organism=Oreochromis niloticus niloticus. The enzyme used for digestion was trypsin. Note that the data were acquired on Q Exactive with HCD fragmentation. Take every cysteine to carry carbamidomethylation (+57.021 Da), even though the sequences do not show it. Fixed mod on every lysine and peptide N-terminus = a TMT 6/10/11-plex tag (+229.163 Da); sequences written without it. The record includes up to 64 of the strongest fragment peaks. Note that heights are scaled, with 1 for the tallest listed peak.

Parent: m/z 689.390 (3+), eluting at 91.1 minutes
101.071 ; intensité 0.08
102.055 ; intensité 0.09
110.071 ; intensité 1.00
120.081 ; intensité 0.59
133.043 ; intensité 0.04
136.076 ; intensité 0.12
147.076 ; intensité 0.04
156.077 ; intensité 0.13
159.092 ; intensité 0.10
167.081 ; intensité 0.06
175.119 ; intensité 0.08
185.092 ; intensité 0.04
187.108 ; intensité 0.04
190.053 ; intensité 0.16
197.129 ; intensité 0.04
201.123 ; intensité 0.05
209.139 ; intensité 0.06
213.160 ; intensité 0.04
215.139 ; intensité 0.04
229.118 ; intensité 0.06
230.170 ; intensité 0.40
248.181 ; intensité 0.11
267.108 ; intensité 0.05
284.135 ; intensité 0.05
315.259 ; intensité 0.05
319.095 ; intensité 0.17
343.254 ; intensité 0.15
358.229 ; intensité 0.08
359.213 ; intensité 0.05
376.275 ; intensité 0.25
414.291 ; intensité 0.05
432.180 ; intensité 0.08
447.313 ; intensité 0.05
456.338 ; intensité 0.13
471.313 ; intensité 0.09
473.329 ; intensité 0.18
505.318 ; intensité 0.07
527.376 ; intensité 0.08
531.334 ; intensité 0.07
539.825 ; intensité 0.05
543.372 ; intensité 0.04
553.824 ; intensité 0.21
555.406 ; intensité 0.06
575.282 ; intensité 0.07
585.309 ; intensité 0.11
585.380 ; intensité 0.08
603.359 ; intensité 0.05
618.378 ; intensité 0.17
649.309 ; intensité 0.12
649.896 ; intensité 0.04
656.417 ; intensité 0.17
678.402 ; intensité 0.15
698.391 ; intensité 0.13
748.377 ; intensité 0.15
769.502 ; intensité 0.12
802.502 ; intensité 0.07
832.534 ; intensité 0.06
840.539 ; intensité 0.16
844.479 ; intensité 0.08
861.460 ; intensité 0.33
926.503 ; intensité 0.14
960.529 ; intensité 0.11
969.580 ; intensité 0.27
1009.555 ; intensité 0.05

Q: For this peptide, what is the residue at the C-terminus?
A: Arginine (R).

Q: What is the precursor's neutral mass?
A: 2065.148 Da, found by subtracting 1.00728 from the m/z and multiplying the difference by 3.

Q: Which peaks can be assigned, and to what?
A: 110.07 Imm-H; 230.17 tag ion; 861.46 y8; 969.58 b7; 553.82 b8++; 656.42 b4; 840.54 b6; 748.38 y7; 343.25 b1; 456.34 b2; 649.31 y6; 769.50 b5; 960.53 y9; 102.06 Imm-E; 585.38 b3; 175.12 y1; 315.26 a1; 603.36 b9++; 133.04 Imm-C(cam)

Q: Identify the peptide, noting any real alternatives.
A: LIEALAEHVIVSVACGR
Est. probability: 0.99
Lower-ranked matches: nothing close

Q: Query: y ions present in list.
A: y1, y6, y7, y8 and y9.